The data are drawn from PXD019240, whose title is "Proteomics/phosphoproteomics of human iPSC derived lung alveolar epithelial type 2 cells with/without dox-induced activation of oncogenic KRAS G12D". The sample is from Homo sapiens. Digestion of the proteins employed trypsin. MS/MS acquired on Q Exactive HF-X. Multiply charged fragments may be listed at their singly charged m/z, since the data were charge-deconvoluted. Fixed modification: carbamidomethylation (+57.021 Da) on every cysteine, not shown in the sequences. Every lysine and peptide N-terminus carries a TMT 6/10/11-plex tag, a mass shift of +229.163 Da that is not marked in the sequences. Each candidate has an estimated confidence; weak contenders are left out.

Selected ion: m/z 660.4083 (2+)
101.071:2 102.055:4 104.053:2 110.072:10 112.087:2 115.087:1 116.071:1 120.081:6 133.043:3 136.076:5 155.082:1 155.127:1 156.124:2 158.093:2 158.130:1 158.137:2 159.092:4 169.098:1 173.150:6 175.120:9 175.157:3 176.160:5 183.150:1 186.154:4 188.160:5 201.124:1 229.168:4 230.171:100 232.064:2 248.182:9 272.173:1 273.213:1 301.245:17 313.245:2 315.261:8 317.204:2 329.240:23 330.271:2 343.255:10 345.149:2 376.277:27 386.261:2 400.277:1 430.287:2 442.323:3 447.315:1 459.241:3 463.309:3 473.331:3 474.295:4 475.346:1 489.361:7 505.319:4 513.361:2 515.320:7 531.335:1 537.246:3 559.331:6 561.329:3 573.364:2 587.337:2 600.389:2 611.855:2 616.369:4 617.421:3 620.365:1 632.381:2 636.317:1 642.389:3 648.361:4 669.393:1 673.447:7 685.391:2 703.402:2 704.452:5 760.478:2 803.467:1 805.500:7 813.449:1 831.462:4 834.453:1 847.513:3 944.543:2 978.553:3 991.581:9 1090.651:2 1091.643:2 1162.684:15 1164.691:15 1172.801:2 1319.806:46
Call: VWTSQLK 99%
Mods: only the fixed ones; Formula: C56[13C]8H104N12[15N]2O15; Mass error: +0.4 ppm; Backbone bonds with an ion: 6 of 6; Precursor neutral mass: 1318.802 Da
Ions assigned:
cleaved tag	230.17
precursor	1319.81
y_1	376.28
b_1	329.24
a_1	301.25
y_6	991.58
y_2	489.36
y_5	805.50
b_2	515.32
y_4	704.45
b_5	831.46
imm(W)	159.09
b_3	616.37
y_3	617.42
b_4	703.40
imm(Q)	101.07
b_4-H2O	685.39
y_3-NH3	600.39
b_6	944.54
a_5	803.47
b_5-H2O	813.45